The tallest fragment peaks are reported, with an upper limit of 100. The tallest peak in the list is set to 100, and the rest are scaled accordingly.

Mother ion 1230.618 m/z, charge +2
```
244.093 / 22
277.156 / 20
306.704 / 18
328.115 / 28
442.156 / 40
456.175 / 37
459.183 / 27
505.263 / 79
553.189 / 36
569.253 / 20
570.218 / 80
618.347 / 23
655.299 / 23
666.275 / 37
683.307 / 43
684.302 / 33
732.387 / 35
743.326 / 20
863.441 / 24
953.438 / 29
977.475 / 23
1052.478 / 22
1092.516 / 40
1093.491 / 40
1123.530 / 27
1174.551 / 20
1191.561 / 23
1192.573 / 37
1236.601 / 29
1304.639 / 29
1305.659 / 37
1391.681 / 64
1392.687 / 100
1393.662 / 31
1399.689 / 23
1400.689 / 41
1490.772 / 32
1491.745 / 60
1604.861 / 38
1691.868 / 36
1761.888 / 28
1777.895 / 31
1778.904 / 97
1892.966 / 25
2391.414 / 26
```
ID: NPDDQISSLVSLVDNMNITQEK
P(correct): 0.90
Modifications: none; Formula: C102H170N28O40S; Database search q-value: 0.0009; Observed mass: 2459.221 Da; Order taken from the database: N1-D4, S7-L9, T19-K22
Identified fragments:
244.093	DQ internal
328.115	PDD internal
442.156	b4
456.175	PDDQ internal
505.263	y4
553.189	b5-NH3
570.218	b5
618.347	y5
666.275	b6-NH3
683.307	b6
732.387	y6
863.441	y7
953.438	b9-NH3
977.475	y8
1052.478	b10-NH3
1092.516	y9
1174.551	y10-NH3
1191.561	y10
1304.639	y11
1391.681	y12
1392.687	y12 13C
1490.772	y13
1777.895	y16

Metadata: Sample conditions: organism: Plasmodium falciparum; strain: NF54; extract: streptavidin pull-down of biotinylated proteins; method: nanoLC-MS/MS Orbitrap Exploris 480 DDA positive mode. Cleavage enzyme: trypsin. The experiment used HCD for fragmentation.